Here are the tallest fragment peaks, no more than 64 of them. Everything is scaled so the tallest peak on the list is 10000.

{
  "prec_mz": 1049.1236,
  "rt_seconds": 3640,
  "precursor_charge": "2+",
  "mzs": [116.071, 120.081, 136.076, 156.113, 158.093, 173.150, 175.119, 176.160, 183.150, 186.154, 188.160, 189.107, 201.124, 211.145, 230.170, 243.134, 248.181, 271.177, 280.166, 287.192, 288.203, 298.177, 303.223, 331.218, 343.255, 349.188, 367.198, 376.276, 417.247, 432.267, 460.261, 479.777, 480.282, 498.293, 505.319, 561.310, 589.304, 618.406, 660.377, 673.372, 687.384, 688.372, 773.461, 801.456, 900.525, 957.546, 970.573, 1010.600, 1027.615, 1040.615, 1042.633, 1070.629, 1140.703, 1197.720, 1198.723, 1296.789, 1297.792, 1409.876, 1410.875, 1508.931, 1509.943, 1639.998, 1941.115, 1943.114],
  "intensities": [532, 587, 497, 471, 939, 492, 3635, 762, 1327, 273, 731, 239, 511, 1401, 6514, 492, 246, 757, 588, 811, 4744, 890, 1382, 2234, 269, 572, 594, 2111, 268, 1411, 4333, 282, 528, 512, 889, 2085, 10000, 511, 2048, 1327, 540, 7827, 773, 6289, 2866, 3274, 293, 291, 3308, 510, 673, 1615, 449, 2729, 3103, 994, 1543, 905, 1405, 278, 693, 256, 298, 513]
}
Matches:
#1 [+229.1629]-TEEVLVGLPLSSIIEIR: 0.99
Elemental formula: C92[13C]4H166N21[15N]O29
Precursor error: +1.5 ppm
Explained intensity: 84%
Bonds covered: 11 of 16
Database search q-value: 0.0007
Protein match: Synaptosomal-associated protein 47 (Snap47, Q8R570)
Residues: 41-57
Species: Mus musculus
Precursor neutral mass: 2096.233 Da
Order not shown by the fragments: P9-I14
Matched peaks: 175.119 is y1; 288.203 is y2; 417.247 is y3; 1027.615 is y9; 1140.703 is y10; 1197.720 is y11; 1296.789 is y12; 1409.876 is y13; 1508.931 is y14; 331.218 is b1; 460.261 is b2; 589.304 is b3; 688.372 is b4; 801.456 is b5; 900.525 is b6; 957.546 is b7; 1070.629 is b8; 158.093 is y1-17; 271.177 is y2-17; 303.223 is a1; 432.267 is a2; 561.310 is a3; 660.377 is a4; 773.461 is a5; 1042.633 is a8; 1040.615 is parent-17^2; 183.150 is internal-LP-28; 201.124 is internal-LS; 211.145 is internal-LP; 243.134 is internal-IE; 280.166 is internal-PLS-18; 298.177 is internal-PLS; 498.293 is internal-PLSSI; 230.170 is intact tag; 1198.723 is y11 M+1; 1297.792 is y12 M+1; 1410.875 is y13 M+1

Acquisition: Organism of origin: Mus musculus. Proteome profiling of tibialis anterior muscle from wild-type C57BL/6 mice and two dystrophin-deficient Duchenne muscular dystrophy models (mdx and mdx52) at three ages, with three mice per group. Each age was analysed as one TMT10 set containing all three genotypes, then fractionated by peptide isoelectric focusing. Sample details: strain: C57BL/6 background; material: tibialis anterior muscle; health: mixed: healthy and Duchenne muscular dystrophy models; multiplexed genotypes: wild type, mdx, mdx52 (3 mice each); fraction: IEF fraction 29. Protease: trypsin. Acquisition details: instrument Q Exactive, fragmentation HCD.